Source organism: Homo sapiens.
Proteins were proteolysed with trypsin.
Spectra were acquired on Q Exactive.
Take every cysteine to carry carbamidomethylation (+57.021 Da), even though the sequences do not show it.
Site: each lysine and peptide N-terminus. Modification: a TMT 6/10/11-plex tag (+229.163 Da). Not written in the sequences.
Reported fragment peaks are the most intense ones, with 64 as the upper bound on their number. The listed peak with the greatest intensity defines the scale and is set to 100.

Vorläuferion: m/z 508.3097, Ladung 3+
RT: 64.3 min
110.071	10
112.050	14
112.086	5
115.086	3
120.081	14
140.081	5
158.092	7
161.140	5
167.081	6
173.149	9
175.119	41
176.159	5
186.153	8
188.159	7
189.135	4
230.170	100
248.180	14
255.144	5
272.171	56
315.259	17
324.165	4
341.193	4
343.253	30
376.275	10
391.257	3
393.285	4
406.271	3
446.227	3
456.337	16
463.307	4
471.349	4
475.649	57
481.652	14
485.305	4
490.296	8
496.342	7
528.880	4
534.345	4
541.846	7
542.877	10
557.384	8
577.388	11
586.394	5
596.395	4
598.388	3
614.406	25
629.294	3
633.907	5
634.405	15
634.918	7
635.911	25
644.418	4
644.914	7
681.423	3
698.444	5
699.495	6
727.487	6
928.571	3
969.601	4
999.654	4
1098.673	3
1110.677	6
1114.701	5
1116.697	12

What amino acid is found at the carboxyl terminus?
R = arginine.

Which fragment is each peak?
175.119 -> y1, 272.171 -> y2, 343.253 -> b1, 456.337 -> b2, 557.384 -> b3, 614.406 -> b4, 727.487 -> b5, 542.877 -> b6++, 158.092 -> y1-NH3, 255.144 -> y2-NH3, 341.193 -> y3-H3PO4, 698.444 -> y4-H3PO4, 406.271 -> y5-H3PO4++, 969.601 -> y7-H3PO4, 485.305 -> y7-H3PO4++, 541.846 -> y8-H3PO4++, 596.395 -> b4-H2O, 577.388 -> b7-H3PO4++, 315.259 -> a1, 699.495 -> a5, 475.649 -> precursor-H3PO4+++, 471.349 -> int(IK), 112.086 -> imm(R-NH3), 230.170 -> whole tag

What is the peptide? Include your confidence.
LLTGIKS(+79.97)PR (0.99)

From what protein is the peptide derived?
MAX gene-associated protein (MGA, Q8IWI9), residues 1202 to 1210.

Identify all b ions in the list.
b1, b2, b3, b4, b5 and b6.

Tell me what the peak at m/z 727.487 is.
The peak at m/z 727.487 is assigned to b5, which represents the first 5 residues (LLTGI), charge 1+.

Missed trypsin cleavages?
Yes, 1: after K6.